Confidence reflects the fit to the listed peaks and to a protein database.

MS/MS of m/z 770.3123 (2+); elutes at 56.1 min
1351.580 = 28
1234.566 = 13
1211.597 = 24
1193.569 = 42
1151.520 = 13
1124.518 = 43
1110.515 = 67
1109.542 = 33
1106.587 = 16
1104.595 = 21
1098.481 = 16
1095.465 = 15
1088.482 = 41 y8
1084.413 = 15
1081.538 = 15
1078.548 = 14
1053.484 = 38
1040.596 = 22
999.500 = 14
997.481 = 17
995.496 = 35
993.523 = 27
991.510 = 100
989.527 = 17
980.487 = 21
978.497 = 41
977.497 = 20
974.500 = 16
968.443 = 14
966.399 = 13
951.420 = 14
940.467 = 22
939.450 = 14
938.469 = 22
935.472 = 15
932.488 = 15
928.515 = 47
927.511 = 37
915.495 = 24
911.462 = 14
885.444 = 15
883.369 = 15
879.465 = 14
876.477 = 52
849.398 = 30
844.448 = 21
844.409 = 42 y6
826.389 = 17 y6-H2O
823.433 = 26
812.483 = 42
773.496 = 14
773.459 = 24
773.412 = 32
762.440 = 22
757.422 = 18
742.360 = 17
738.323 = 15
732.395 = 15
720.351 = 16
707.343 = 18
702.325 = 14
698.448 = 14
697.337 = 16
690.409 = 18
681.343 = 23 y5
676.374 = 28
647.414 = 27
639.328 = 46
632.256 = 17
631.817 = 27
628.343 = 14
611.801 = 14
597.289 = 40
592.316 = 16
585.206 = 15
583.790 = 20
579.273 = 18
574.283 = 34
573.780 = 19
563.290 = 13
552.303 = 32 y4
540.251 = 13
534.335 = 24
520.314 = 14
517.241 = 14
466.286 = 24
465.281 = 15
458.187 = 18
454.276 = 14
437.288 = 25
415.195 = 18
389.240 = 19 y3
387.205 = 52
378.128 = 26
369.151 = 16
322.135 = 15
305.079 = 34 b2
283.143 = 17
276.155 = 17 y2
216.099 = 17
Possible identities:
  [+42.0106]-M[+15.9949]DFDEYEYLEK - 90%
Modifications: acetylation on the N-terminus and oxidation on M1 | Formula: C69H94N12O26S | Calculated monoisotopic mass: 1538.6123 Da | Explained intensity: 10% | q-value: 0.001 | Order not shown by the fragments: M1-D2, D4-E5, E10-K11

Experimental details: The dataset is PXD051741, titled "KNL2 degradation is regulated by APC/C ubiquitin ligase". Material from Arabidopsis thaliana was analysed. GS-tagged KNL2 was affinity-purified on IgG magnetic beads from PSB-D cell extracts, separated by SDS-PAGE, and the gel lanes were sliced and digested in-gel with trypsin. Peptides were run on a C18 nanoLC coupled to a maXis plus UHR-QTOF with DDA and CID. Sample conditions: extract: IgG bead affinity purification, in-gel tryptic digest. Digestion: trypsin. The instrument was maXis.